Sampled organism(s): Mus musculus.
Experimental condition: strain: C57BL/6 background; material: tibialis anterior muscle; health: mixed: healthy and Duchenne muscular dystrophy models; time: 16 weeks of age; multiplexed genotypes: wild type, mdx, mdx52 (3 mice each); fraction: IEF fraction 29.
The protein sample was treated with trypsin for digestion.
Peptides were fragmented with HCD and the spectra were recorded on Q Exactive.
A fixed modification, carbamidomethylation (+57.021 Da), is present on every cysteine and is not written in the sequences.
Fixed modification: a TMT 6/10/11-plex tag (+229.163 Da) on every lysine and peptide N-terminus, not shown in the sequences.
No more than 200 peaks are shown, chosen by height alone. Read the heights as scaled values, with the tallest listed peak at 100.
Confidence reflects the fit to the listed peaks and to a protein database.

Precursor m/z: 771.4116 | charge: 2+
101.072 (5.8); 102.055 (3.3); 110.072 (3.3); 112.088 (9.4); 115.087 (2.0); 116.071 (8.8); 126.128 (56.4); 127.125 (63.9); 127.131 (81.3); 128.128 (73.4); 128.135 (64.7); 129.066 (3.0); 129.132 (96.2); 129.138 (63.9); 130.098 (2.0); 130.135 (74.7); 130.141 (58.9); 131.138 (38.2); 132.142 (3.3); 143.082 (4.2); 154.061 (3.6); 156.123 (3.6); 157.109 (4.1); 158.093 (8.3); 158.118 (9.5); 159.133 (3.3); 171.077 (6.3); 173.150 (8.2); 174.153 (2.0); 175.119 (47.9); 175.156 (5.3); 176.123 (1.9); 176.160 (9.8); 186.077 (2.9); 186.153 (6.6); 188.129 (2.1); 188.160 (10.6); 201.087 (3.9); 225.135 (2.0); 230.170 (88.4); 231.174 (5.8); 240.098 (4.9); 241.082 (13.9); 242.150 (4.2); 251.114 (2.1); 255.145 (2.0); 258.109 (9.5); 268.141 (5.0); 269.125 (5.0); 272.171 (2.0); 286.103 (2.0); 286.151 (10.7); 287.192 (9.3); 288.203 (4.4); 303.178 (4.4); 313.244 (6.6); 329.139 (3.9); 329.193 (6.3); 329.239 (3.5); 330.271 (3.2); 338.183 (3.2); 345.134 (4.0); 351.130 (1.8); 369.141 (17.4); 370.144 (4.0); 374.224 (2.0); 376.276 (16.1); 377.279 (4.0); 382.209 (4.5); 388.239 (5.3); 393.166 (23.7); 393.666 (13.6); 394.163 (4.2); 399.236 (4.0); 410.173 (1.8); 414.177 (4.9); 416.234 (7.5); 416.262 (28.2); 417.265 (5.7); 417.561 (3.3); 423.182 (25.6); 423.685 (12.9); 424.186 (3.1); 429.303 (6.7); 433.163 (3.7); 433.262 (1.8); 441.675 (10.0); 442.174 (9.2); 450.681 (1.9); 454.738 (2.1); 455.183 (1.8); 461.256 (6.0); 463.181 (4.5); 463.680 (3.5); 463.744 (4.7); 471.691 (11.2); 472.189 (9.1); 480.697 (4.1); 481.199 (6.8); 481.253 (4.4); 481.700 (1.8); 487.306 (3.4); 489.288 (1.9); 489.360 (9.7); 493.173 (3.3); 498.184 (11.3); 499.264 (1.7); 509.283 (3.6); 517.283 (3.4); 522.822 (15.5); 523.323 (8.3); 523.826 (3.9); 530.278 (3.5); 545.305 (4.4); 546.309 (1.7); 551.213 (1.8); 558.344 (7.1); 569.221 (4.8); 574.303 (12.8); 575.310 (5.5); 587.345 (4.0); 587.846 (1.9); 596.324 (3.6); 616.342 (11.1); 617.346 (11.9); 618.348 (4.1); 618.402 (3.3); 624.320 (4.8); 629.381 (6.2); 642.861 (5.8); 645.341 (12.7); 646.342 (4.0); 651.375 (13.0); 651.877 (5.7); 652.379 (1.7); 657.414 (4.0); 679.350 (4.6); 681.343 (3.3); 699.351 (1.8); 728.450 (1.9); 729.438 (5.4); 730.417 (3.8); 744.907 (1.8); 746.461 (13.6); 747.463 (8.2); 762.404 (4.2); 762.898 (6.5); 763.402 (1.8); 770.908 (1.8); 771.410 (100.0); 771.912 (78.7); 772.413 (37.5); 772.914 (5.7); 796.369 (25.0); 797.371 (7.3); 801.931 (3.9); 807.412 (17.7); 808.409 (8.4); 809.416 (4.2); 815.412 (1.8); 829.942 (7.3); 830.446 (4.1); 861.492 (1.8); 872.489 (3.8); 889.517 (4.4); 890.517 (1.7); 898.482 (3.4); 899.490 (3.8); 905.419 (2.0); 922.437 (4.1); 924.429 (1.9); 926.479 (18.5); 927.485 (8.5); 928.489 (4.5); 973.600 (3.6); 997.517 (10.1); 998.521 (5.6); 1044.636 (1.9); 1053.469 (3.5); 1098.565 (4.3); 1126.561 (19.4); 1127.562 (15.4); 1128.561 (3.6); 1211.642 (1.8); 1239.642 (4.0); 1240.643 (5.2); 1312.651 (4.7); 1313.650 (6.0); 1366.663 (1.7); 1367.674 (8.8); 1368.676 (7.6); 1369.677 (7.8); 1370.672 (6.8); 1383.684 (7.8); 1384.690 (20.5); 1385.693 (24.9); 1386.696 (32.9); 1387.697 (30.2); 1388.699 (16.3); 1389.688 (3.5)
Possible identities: {"GSSYGN(deam)QELK": "60%"}
Measured neutral mass: 1540.809 Da
Fragment matches:
771.410 → precursor 2+
129.132 → tag reporter
230.170 → cleaved tag
127.131 → tag reporter
771.912 → precursor 2+ iso1
130.135 → tag reporter
128.128 → tag reporter
128.135 → tag reporter
127.125 → tag reporter
129.138 → tag reporter
130.141 → tag reporter
126.128 → tag reporter
131.138 → tag reporter
772.413 → precursor 2+ iso2
796.369 → b6
376.276 → y1
746.461 → y4
489.360 → y2
287.192 → b1
747.463 → y4 iso1
797.371 → b6 iso1
762.898 → precursor-NH3 2+
461.256 → b3
101.072 → Q immonium
231.174 → cleaved tag iso1
772.914 → precursor 2+ iso3
729.438 → y4-NH3
624.320 → b4
762.404 → precursor-H2O 2+
377.279 → y1 iso1
596.324 → a4
1053.469 → b8
681.343 → b5
102.055 → E immonium
618.402 → y3
132.142 → tag reporter iso1
374.224 → b2
728.450 → y4-H2O
924.429 → b7
433.262 → a3
861.492 → y5
763.402 → precursor-NH3 2+ iso1